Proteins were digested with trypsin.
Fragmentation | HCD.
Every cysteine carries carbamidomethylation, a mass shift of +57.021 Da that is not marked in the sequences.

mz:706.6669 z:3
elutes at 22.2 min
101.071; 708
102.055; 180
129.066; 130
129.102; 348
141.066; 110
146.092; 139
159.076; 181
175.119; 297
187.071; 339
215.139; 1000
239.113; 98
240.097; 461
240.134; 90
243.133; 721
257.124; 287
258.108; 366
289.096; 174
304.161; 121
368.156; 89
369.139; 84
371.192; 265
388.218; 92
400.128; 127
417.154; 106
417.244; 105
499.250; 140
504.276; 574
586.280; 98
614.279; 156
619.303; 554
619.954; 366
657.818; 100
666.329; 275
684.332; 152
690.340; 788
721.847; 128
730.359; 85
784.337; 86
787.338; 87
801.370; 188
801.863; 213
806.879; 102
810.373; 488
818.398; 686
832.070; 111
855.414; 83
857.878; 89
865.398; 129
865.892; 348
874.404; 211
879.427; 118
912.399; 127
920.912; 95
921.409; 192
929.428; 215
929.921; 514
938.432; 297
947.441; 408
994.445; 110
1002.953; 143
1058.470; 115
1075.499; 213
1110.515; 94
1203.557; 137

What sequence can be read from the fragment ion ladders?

At charge 3+, a precursor m/z of 706.6669 gives a neutral mass of 2116.979 Da.

y ions read from the C-terminal end; the starting point is water plus a proton (19.018):
y1 175.119: +156.101 = R
y2 304.161: +129.042 = E
y3 417.244: +113.083 = L/I
y4 504.276: +87.032 = S
y5 619.303: +115.027 = D
y6 690.340: +71.037 = A
y7 818.398: +128.058 = Q
y8 947.441: +129.043 = E
y9 1075.499: +128.058 = Q
y10 1203.557: +128.058 = Q
From the last y ion to the intact peptide (MH+): 914.43 = a gap that this step does not resolve

b series, read from the N-terminus, beginning at a proton (1.007):
b2 243.133: +242.126 = possibly E + L/I, or K + N
b3 371.192: +128.059 = Q
b4 499.250: +128.058 = Q
b6 787.338: +288.088 = possibly C(+57.02) + Q

From b 787.338, y 1203.557 and the neutral mass: 128.10 = K

Reading, N- to C-terminus: [242.126]QQ[288.088]KQQEQADSLER (unresolved stretches are given as masses). Read L as L or I.

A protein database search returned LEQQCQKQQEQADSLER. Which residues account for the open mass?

Gap 242.126 -> LE (242.127)
Gap 288.088 -> C[+57.0215]Q (288.089)
Peptide mass: 2116.981 Da (calculated).

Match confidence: almost certain
Ion assignments:
ion	m/z
a2	215.139
y6	690.340
b2	243.133
imm. Q	101.071
y7	818.398
y4	504.276
y5	619.303
y15-NH3 2+	929.921
y13 2+	810.373
EQ-H2O internal	240.097
y8	947.441
EQ internal	258.108
y14-NH3 2+	865.892
AD internal	187.071
y15 2+	938.432
y1	175.119
QQ internal	257.124
y11 2+	666.329
b3	371.192
y8-H2O	929.428
y9	1075.499
y13-NH3 2+	801.863
y14 2+	874.404
y7-NH3	801.370
AD-CO internal	159.076
imm. E	102.055
QC internal	289.096
y16 2+	1002.953
b4	499.250
y10	1203.557
y14-H2O 2+	865.398
y12-NH3 2+	721.847
y2	304.161
y9-NH3	1058.470
y16-NH3 2+	994.445
QQC internal	417.154
y3	417.244
y11-NH3 2+	657.818
b9 2+	586.280
b6	787.338
y12 2+	730.359